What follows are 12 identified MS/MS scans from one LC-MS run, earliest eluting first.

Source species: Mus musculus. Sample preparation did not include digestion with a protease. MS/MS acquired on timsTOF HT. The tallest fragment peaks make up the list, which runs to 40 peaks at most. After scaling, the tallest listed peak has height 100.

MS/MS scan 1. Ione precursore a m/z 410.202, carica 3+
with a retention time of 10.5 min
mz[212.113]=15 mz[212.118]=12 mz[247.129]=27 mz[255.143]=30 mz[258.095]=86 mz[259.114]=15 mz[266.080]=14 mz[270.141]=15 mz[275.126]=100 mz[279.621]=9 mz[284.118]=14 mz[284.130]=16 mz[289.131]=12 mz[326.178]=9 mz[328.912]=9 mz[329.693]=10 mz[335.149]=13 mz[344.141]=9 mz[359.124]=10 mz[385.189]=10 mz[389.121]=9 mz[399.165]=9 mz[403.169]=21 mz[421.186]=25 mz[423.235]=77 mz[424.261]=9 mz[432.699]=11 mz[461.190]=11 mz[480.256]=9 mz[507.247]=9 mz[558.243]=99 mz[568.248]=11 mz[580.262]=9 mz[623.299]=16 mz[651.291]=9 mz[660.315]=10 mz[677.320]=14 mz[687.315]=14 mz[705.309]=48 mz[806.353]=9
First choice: HHPADFTPAVH [99%]
Formula: C56H77N17O15 | Observed mass: 1227.584 Da
Assigned peaks:
| m/z | ion |
|---|---|
| 255.14 | y(2) |
| 326.18 | y(3) |
| 423.24 | y(4) |
| 212.12 | y(4)++ |
| 275.13 | b(2) |
| 558.24 | b(5) |
| 279.62 | b(5)++ |
| 705.31 | b(6) |
| 806.35 | b(7) |
| 247.13 | a(2) |
| 270.14 | internal TPA |

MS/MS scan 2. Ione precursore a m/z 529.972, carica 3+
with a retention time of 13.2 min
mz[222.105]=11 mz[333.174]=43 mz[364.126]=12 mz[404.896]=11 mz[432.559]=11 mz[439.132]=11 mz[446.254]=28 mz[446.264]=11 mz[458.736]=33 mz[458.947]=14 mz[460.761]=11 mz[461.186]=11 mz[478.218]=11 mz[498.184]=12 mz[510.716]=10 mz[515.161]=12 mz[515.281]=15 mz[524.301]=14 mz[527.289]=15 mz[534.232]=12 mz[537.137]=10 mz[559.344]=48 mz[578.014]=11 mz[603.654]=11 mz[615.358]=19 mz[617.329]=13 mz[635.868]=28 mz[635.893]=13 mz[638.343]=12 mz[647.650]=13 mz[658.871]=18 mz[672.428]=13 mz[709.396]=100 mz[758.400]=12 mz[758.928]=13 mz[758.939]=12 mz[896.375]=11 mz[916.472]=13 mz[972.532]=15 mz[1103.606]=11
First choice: AVTSKGDKELLIGKE [99%]
Formula: C69H122N18O24 | Observed mass: 1586.894 Da
Assigned peaks:
| m/z | ion |
|---|---|
| 333.17 | y(3) |
| 446.26 | y(4) |
| 559.34 | y(5) |
| 672.43 | y(6) |
| 615.36 | y(11)++ |
| 658.87 | y(12)++ |
| 709.40 | y(13)++ |
| 758.93 | y(14)++ |
| 916.47 | b(9) |
| 458.74 | b(9)++ |
| 515.28 | b(10)++ |
| 527.29 | b(6)-NH3 |
| 524.30 | parent-NH3+++ |

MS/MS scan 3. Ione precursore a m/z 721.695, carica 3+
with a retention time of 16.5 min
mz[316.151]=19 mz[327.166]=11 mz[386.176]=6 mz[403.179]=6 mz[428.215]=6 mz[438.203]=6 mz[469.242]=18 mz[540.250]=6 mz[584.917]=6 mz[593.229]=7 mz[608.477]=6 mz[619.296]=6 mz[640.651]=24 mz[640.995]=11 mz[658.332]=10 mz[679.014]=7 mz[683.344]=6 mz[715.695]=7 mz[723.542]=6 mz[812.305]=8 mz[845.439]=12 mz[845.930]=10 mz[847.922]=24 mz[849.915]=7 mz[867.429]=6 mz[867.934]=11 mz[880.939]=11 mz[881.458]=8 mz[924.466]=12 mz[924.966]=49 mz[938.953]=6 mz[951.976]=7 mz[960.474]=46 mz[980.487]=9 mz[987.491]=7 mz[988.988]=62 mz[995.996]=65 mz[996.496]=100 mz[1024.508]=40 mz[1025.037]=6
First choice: SVESASGETLHSPKVGQPGAAGP [90%]
Formula: C91H147N27O34 | Species: Mus musculus | Observed mass: 2162.063 Da
Assigned peaks:
| m/z | ion |
|---|---|
| 469.24 | y(6) |
| 845.44 | y(18)++ |
| 924.47 | y(20)++ |
| 988.99 | y(21)++ |
| 316.15 | b(3) |
| 403.18 | b(4) |
| 847.92 | b(17)++ |
| 924.97 | b(19)++ |
| 960.47 | b(20)++ |
| 996.00 | b(21)++ |
| 1024.51 | b(22)++ |
| 987.49 | b(21)-NH3++ |
| 715.70 | parent-H2O+++ |
| 996.50 | b(21)++ isotope |

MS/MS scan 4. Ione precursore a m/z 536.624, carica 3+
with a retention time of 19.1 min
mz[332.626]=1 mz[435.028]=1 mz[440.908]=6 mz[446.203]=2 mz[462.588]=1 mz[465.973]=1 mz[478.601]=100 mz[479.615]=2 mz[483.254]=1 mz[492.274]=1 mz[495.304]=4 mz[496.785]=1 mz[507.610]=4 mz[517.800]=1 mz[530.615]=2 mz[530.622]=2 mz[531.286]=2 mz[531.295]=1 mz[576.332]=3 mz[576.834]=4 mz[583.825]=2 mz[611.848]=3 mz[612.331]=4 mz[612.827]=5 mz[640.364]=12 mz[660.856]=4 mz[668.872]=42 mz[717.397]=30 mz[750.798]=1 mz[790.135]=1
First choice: SSPGGAYVTRSSAVRL [90%]
Formula: C68H114N22O23 | Species: Mus musculus | Observed mass: 1606.850 Da
Assigned peaks:
| m/z | ion |
|---|---|
| 576.33 | y(10)++ |
| 611.85 | y(11)++ |
| 640.36 | y(12)++ |
| 668.87 | y(13)++ |
| 717.40 | y(14)++ |
| 478.60 | y(14)+++ |
| 507.61 | y(15)+++ |
| 530.62 | parent-H2O+++ |
| 446.20 | internal PGGAY |
| 576.83 | y(10)++ isotope |

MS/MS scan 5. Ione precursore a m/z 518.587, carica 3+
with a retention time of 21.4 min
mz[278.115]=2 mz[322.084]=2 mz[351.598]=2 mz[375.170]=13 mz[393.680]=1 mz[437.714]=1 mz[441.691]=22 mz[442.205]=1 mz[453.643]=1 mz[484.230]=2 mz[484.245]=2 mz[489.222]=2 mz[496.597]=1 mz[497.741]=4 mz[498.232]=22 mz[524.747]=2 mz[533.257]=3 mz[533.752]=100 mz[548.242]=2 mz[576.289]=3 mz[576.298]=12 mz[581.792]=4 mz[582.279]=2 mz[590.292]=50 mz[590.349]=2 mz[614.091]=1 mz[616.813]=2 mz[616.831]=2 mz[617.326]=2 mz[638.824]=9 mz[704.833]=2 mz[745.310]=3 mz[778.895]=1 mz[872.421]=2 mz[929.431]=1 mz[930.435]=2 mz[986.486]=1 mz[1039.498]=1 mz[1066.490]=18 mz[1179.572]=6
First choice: HGEESRADIAIPMQ [90%]
Formula: C64H104N20O23S | Observed mass: 1552.739 Da
Assigned peaks:
| m/z | ion |
|---|---|
| 278.12 | y(2) |
| 375.17 | y(3) |
| 441.69 | b(8)++ |
| 498.23 | b(9)++ |
| 1066.49 | b(10) |
| 533.75 | b(10)++ |
| 1179.57 | b(11) |
| 590.29 | b(11)++ |
| 638.82 | b(12)++ |
| 489.22 | b(9)-H2O++ |
| 524.75 | b(10)-H2O++ |

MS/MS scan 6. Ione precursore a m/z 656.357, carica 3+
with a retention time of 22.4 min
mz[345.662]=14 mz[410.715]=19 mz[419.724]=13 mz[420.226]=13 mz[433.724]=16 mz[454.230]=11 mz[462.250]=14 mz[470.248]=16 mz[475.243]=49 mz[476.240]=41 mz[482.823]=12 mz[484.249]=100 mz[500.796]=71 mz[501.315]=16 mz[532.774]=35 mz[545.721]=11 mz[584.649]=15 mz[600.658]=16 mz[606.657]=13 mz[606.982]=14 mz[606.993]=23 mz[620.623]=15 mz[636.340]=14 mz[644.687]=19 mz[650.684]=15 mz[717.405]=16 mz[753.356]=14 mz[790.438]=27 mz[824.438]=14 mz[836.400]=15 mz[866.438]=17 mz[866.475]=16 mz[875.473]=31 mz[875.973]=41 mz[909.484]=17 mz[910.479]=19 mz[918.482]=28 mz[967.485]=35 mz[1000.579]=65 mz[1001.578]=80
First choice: EKTHEQLTPLVRSAGTSL [90%]
Formula: C84H143N25O29 | Species: Mus musculus | Observed mass: 1966.049 Da
Assigned peaks:
| m/z | ion |
|---|---|
| 790.44 | y(8) |
| 1000.58 | y(10) |
| 500.80 | y(10)++ |
| 753.36 | b(6) |
| 866.44 | b(7) |
| 433.72 | b(7)++ |
| 967.49 | b(8) |
| 484.25 | b(8)++ |
| 532.77 | b(9)++ |
| 824.44 | b(15)++ |
| 918.48 | b(17)++ |
| 475.24 | b(8)-H2O++ |
| 909.48 | b(17)-H2O++ |
| 650.68 | parent-NH3+++ |
| 1001.58 | y(10) isotope |

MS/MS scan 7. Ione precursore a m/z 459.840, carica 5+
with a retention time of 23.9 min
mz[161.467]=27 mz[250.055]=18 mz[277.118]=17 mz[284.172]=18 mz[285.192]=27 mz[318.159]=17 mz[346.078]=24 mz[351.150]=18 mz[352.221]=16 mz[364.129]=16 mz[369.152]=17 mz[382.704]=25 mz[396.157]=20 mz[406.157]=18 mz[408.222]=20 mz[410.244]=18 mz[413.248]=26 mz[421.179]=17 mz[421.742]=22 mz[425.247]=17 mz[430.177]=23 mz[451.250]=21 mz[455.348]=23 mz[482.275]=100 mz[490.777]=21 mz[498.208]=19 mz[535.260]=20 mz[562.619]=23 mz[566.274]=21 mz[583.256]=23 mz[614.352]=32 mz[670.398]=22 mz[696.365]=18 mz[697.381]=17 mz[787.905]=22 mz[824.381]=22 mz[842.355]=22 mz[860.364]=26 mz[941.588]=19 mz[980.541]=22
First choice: FEEHTQSPIFVGKVVDPTHK [90%]
Formula: C105H159N27O31 | Observed mass: 2294.164 Da
Assigned peaks:
| m/z | ion |
|---|---|
| 284.17 | y(2) |
| 482.28 | y(4) |
| 696.37 | y(6) |
| 980.54 | y(9) |
| 490.78 | y(9)++ |
| 670.40 | y(12)++ |
| 277.12 | b(2) |
| 406.16 | b(3) |
| 430.18 | b(7)++ |
| 535.26 | b(9)++ |
| 421.18 | b(7)-H2O++ |
| 285.19 | internal VGK |

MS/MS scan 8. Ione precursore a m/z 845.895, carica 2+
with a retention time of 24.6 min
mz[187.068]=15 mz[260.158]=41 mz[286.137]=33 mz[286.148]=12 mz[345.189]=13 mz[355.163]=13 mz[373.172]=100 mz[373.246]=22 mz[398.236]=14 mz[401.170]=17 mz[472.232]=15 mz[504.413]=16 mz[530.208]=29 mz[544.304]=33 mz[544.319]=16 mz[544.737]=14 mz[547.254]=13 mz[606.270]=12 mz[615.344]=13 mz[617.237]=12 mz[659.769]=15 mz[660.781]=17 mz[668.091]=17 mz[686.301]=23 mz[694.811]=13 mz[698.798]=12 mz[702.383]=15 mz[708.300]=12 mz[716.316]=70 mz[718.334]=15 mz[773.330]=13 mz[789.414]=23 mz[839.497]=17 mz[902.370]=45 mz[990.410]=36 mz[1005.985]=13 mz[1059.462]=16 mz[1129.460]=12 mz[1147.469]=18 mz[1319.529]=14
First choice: DAVSPTDSESSAGNILQ [99%]
Formula: C68H111N19O31 | Species: Mus musculus | Observed mass: 1689.775 Da
Assigned peaks:
| m/z | ion |
|---|---|
| 260.16 | y(2) |
| 373.25 | y(3) |
| 544.30 | y(5) |
| 615.34 | y(6) |
| 702.38 | y(7) |
| 789.41 | y(8) |
| 187.07 | b(2) |
| 286.14 | b(3) |
| 373.17 | b(4) |
| 686.30 | b(7) |
| 773.33 | b(8) |
| 902.37 | b(9) |
| 1147.47 | b(12) |
| 355.16 | b(4)-H2O |
| 1129.46 | b(12)-H2O |
| 398.24 | internal GNIL |
| 530.21 | internal PTDSE |
| 617.24 | internal PTDSES |

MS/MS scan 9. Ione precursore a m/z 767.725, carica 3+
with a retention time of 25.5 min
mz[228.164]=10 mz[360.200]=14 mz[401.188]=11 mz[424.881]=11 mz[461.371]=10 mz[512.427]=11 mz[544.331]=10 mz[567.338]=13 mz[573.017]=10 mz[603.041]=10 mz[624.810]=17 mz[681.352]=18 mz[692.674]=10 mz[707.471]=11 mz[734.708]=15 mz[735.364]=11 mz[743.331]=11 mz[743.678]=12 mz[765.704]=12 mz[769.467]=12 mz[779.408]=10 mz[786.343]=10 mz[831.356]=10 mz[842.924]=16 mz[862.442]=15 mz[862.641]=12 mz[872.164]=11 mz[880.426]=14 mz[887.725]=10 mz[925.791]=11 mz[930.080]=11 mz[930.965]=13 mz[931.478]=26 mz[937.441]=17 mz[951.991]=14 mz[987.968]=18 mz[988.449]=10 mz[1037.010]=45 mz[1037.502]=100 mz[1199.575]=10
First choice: VKVTDSGSSEEKLYSLHPDPI [90%]
Formula: C101H161N25O36 | Species: Mus musculus | Observed mass: 2300.153 Da
Assigned peaks:
| m/z | ion |
|---|---|
| 937.44 | y(17)++ |
| 987.97 | y(18)++ |
| 1037.50 | y(19)++ |
| 862.44 | b(16)++ |
| 930.97 | b(17)++ |
| 1037.01 | b(19)++ |

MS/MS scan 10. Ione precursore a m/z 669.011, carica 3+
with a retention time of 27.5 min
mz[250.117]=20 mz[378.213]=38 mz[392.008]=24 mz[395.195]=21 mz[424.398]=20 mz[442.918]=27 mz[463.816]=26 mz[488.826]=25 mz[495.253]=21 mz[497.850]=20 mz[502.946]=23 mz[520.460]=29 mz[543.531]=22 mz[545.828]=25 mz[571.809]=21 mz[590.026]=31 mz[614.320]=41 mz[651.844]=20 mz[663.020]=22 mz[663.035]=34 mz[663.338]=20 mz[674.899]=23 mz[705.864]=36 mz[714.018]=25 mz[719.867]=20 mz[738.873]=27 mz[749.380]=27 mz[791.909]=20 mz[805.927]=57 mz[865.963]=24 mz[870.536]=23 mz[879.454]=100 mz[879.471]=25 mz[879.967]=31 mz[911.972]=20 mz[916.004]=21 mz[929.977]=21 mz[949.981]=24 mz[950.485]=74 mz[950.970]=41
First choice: ALVKRQADGPDMQSLFTQ [90%]
Formula: C86H141N25O28S | Species: Mus musculus | Observed mass: 2004.011 Da
Assigned peaks:
| m/z | ion |
|---|---|
| 395.20 | y(3) |
| 705.86 | b(13)++ |
| 749.38 | b(14)++ |
| 805.93 | b(15)++ |
| 879.45 | b(16)++ |
| 929.98 | b(17)++ |
| 663.02 | parent-H2O+++ |
| 663.34 | parent-NH3+++ |

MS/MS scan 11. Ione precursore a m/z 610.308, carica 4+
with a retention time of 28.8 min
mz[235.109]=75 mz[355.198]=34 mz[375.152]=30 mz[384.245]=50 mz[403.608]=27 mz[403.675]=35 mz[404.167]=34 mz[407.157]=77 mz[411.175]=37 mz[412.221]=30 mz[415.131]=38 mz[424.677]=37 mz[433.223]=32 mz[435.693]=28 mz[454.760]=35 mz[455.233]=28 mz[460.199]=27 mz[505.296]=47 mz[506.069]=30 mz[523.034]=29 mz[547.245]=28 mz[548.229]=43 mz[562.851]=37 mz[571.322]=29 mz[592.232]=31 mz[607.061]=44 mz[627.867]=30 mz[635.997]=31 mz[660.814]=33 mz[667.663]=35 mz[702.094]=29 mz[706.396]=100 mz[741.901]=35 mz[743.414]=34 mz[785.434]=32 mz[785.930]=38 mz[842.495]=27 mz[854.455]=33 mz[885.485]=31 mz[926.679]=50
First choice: FDSFGDLSSASAIMGNAKVKAHGK [90%]
Formula: C106H168N30O34S | Observed mass: 2437.203 Da
Assigned peaks:
| m/z | ion |
|---|---|
| 384.25 | y(7)++ |
| 505.30 | y(10)++ |
| 706.40 | y(14)++ |
| 741.90 | y(15)++ |
| 785.43 | y(16)++ |
| 885.49 | y(18)++ |
| 235.11 | a(2) |
| 407.16 | internal DSFG |
| 785.93 | y(16)++ isotope |

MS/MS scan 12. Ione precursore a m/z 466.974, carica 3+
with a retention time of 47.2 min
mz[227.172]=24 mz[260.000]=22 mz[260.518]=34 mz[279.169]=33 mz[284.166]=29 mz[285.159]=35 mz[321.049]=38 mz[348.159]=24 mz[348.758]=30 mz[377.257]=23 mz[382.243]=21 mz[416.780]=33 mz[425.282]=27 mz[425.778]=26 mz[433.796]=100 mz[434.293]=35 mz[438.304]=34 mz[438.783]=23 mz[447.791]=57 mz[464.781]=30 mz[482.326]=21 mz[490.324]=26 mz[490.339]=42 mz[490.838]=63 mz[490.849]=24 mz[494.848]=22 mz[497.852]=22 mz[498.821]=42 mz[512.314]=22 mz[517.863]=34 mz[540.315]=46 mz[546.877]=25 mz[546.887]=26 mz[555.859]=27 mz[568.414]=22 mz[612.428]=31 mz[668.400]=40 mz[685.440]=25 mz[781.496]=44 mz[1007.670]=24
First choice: SPVKGAKLILIFL [98%]
Formula: C69H119N15O15 | Species: Mus musculus | Observed mass: 1397.900 Da
Assigned peaks:
| m/z | ion |
|---|---|
| 279.17 | y(2) |
| 284.17 | b(3) |
| 540.32 | b(6) |
| 668.40 | b(7) |
| 781.50 | b(8) |
| 447.79 | b(9)++ |
| 1007.67 | b(10) |
| 382.24 | b(8)-H2O++ |
| 438.78 | b(9)-H2O++ |